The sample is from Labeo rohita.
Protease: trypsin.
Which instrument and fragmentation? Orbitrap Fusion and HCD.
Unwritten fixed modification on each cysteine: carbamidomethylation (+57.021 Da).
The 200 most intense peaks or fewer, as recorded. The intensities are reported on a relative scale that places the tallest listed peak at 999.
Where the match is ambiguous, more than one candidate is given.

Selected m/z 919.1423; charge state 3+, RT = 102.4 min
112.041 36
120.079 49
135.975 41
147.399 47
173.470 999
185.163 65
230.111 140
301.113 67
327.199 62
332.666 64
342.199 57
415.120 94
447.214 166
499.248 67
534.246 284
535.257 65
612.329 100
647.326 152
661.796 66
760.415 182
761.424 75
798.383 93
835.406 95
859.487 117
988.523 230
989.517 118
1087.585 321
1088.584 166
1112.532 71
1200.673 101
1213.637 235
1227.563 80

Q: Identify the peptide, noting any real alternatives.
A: VVQGDIGEANEDVTQIVEVLLSGQDK
P(correct): 99%

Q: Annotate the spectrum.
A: y10 1087.585 | y5 534.246 | y9 988.523 | y7 760.415 | y10 iso1 1088.584 | y4 447.214 | y6 647.326 | int TQ 230.111 | y8 859.487 | y11 1200.673 | b6 612.329 | b8 798.383 | b12 1227.563 | y7 iso1 761.424 | b11 1112.532 | b5 499.248 | int QGD 301.113 | b3 327.199 | int IVE 342.199

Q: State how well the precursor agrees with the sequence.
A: Calculated m/z: 919.1381; error: +4.6 ppm.